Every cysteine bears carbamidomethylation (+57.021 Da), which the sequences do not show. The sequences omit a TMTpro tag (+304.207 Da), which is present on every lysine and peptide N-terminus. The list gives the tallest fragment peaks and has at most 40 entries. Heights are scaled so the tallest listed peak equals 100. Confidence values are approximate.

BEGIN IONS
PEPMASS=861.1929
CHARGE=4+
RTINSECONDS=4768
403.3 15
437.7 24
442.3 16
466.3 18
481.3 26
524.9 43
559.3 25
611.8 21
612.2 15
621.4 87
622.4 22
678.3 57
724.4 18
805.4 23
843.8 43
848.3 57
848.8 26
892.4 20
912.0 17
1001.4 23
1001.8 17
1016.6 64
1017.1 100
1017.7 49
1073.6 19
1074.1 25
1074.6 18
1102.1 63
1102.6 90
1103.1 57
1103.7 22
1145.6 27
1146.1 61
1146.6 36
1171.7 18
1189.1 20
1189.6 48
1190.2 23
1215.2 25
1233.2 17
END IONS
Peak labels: y4 = 442.3; y6 2+ +GK = 466.3; y16 2+ = 1016.6; y17 2+ +N = 1073.6; y18 2+ +G = 1102.1; y20 2+ +SS = 1189.1; b4 = 621.4; b6 +PS = 805.4; b6 2+ = 403.3; b7 +S = 892.4; b22-H2O 2+ = 1190.2; b4 iso1 = 622.4
Leading candidate: GSGDPSSSSSSGNPLVYLDVDANGKPLGR (fairly confident)
Mods: only the fixed ones
Calculated monoisotopic mass: 3440.7669 Da
Precursor error: -7.1 ppm
Share of listed intensity explained: 28%
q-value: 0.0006
From protein: Peptidyl-prolyl cis-trans isomerase F, mitochondrial (PPIF, P30405)
Protein positions: 33-61
Organism: Homo sapiens
Observed mass: 3440.742 Da
Residues whose order the peaks leave open: G1-D4, P5-S6, P14-N23, G24-K25, P26-R29

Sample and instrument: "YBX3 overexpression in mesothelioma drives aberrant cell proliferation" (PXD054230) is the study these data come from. The analysed material came from Homo sapiens. Protein digestion was performed with trypsin. Acquisition: CID on Orbitrap Fusion Lumos. Expect fragment mass errors of up to 0.5 m/z.